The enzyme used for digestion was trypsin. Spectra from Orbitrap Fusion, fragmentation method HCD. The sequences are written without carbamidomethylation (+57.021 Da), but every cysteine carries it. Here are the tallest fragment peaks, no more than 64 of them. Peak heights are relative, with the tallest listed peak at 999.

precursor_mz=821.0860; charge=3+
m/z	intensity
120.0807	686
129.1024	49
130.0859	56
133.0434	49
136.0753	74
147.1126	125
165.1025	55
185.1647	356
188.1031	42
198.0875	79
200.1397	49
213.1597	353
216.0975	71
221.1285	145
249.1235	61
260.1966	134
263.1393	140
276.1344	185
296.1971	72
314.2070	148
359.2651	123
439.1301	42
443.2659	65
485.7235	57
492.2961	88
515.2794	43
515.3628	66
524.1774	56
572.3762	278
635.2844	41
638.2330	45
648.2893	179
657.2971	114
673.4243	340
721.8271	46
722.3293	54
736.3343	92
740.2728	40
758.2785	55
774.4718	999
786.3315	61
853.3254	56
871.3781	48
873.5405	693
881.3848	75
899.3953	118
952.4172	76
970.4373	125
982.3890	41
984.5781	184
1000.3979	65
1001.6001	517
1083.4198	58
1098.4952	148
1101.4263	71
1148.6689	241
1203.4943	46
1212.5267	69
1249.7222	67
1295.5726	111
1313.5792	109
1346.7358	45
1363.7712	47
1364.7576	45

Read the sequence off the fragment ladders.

With a charge of 3+, the precursor at m/z 821.0860 amounts to 2460.236 Da as a neutral molecule.

Starting from water plus a proton (19.018), the y series reads from the C-terminus:
y1 147.1126: +128.0948 = K
y2 260.1966: +113.0840 = L/I
y3 359.2651: +99.0685 = V
y ion 572.3762: +213.1111 = a mass that would fit G + R, or N + V
y ion 673.4243: +101.0481 = T
y ion 774.4718: +101.0475 = T
y ion 873.5405: +99.0687 = V
y ion 1001.6001: +128.0596 = Q
y ion 1148.6689: +147.0688 = F
y ion 1249.7222: +101.0533 = T
Mass difference, last y ion to MH+: 1211.52 = a gap (residues unknown)

b-ion series, N-terminus onward, starting at 1.007 (a proton):
b2 213.1597: +212.1524 = a mass that would fit L/I + V
b3 314.2070: +101.0473 = T
b ion 736.3343: +422.1273 = a gap (residues unknown)
b ion 899.3953: +163.0610 = Y
b ion 970.4373: +71.0420 = A
b ion 1098.4952: +128.0579 = Q
b ion 1212.5267: +114.0315 = N
b ion 1313.5792: +101.0525 = T

Reading, N- to C-terminus: [212.1524]T[422.1273]YAQNTFQVTT[213.1111]VLK (unresolved stretches are given as masses). Read L as L or I.

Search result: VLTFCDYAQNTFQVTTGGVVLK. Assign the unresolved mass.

212.1524 Da is VL, whose residues add up to 212.152.
422.1273 Da is FC[+57.0215]D, whose residues add up to 422.126.
213.1111 Da is GGV, whose residues add up to 213.111.
Peptide mass: 2460.236 Da (calculated).

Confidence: 99%
Fragment annotation: imm F at 120.0807, y1-H2O at 129.1024, y1-NH3 at 130.0859, imm C(cam) at 133.0434, imm Y at 136.0753, y1 at 147.1126, a2 at 185.1647, int NT-CO at 188.1031, int NT-H2O at 198.0875, b2 at 213.1597, int NT at 216.0975, int TF-CO at 221.1285, int TF at 249.1235, y2 at 260.1966, int FQ at 276.1344, b3-H2O at 296.1971, b3 at 314.2070, y3 at 359.2651, int CDY at 439.1301, b4-H2O at 443.2659, y10-H2O^2+ at 492.2961, int TFCD at 524.1774, y6 at 572.3762, y7 at 673.4243, b6 at 736.3343, y8 at 774.4718, y9 at 873.5405, b7-H2O at 881.3848, b7 at 899.3953, b8-H2O at 952.4172, b8 at 970.4373, y10-NH3 at 984.5781, y10 at 1001.6001, b9 at 1098.4952, y11 at 1148.6689, b10 at 1212.5267, y12 at 1249.7222, b11-H2O at 1295.5726, b11 at 1313.5792, y13-NH3 at 1346.7358